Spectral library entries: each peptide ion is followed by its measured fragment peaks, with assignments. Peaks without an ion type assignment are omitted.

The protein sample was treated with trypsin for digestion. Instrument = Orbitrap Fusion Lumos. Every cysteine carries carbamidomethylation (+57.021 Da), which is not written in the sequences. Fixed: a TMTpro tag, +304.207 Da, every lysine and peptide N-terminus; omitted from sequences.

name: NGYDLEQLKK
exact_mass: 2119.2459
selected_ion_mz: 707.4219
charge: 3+
305.214 / 51 "tag ion"
419.259 / 22 "b(1)"
451.320 / 99 "y(1)"
562.887 / 25 "y(4)(2+)"
639.340 / 16 "b(3)"
683.948 / 39 "y(6)(2+)"
701.747 / 39 "precursor-NH3(3+)"
754.367 / 100 "b(4)"
851.499 / 19 "y(9)(2+)"
867.454 / 23 "b(5)"
883.624 / 14 "y(2)"
996.497 / 35 "b(6)"
1124.557 / 25 "b(7)"
1237.637 / 19 "b(8)"
Certainty: near certain, 99%

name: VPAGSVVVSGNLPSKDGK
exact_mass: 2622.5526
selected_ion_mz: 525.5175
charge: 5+
259.104 / 6 "int. SGN"
305.214 / 13 "tag ion"
404.282 / 40 "b(1)"
413.923 / 12 "y(6)(3+)"
451.319 / 100 "y(1)"
508.340 / 19 "y(2)"
528.339 / 10 "y(4)(2+)"
571.854 / 15 "y(5)(2+)"
620.380 / 63 "y(6)(2+)"
623.367 / 8 "y(3)"
698.415 / 21 "b(5)-H2O"
716.424 / 20 "b(5)"
815.493 / 13 "b(6)"
896.552 / 2 "b(7)-H2O"
914.559 / 4 "b(7)"
1078.620 / 4 "b(17)-NH3(2+)"
Certainty: near certain, 99%